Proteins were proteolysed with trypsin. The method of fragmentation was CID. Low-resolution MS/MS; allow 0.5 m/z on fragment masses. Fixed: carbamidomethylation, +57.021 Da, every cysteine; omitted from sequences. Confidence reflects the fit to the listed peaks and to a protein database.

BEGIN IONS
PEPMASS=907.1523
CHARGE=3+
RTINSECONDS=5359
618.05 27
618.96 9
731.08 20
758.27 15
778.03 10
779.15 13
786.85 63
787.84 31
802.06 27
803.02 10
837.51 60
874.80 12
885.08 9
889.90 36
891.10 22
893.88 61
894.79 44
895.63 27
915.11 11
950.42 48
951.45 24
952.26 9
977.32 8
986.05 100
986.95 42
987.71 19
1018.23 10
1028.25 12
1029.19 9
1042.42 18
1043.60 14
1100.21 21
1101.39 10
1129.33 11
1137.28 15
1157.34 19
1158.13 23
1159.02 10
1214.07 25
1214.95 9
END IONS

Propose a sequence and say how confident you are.
EYLDDIAILTGGTVIRDEVGLTLDK
Conf.: 0.99
Could also be: n/a

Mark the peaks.
786.85 y15++ | 837.51 y16++ | 893.88 y17++ | 950.42 y18++ | 986.05 y19++ | 1100.21 y21++ | 1158.13 y22++ | 1214.07 y23++

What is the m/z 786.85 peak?
That's y15++ at m/z 786.85, in other words the last 15 residues (GGTVIRDEVGLTLDK), charge 2+.

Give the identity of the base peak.
The peak at m/z 986.05 is y19++: the last 19 residues (AILTGGTVIRDEVGLTLDK), charge 2+.